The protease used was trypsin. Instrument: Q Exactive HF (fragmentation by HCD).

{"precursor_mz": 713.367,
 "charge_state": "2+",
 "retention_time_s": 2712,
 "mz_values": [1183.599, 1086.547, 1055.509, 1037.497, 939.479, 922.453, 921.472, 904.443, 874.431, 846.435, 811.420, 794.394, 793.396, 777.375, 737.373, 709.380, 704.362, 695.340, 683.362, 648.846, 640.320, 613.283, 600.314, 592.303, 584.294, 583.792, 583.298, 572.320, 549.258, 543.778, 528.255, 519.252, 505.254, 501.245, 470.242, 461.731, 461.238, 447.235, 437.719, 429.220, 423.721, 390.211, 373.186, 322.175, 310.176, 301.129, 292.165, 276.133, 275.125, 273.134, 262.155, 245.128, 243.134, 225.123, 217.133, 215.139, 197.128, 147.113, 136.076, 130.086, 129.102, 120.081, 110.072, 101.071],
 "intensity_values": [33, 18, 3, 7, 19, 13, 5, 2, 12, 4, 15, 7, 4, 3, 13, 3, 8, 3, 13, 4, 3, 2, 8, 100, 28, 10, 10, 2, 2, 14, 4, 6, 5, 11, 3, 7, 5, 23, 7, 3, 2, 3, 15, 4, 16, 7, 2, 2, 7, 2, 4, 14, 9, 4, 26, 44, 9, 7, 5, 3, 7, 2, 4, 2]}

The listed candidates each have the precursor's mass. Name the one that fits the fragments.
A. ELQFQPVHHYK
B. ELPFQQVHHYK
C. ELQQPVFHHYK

B fits best. Count of matched b and y ions: 10 for A, 15 for B and 9 for C.

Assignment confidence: very strong, 99%
Peaks accounted for:
592.303	y9 2+
215.139	a2
1183.599	y9
584.294	y4
217.133	internal PF-CO
447.235	y3
939.479	y7
1086.547	y8
310.176	y2
373.186	internal PFQ
811.420	y6
543.778	y8 2+
245.128	internal PF
922.453	y7-NH3
683.362	y5
737.373	internal PFQQVH
501.245	internal PFQQ
583.792	y9-NH3 2+
243.134	b2
600.314	internal PFQQV
704.362	precursor-H2O 2+
461.731	y7-NH3 2+
275.125	internal HH
147.113	y1
129.102	y1-H2O
794.394	y6-NH3
301.129	internal HY
136.076	immonium Y
110.072	immonium H
648.846	y10 2+
225.123	b2-H2O
322.175	b3-H2O
470.242	y7 2+
130.086	y1-NH3
640.320	b10 2+
101.071	immonium Q
292.165	y2-H2O
276.133	internal FQ
120.081	immonium F
273.134	internal HY-CO